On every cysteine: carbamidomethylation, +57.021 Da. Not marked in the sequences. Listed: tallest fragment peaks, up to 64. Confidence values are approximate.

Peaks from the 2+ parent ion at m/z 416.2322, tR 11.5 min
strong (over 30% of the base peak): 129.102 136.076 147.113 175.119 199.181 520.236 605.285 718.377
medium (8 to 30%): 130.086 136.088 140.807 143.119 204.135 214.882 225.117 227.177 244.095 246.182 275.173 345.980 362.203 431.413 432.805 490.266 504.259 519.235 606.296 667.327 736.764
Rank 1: LLDQSQK
Estimated probability: 0.70
Other candidates: LLQDSQK, 0.20; ILDSEVR, 0.05
The fragments do not clearly separate these candidates.
Neutral mass: 830.450 Da
Assigned peaks (top candidate): 129.102 y1-H2O, 130.086 y1-NH3, 147.113 y1, 199.181 a2, 227.177 b2, 244.095 internal DQ, 275.173 y2, 362.203 y3, 490.266 y4, 605.285 y5, 718.377 y6

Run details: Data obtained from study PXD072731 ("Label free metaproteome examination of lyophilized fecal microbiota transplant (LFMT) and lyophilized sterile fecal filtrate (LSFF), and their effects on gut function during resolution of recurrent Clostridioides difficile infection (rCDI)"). The analysed material came from Homo sapiens. The proteins were cleaved with trypsin. Measured on Orbitrap Exploris 480 (HCD).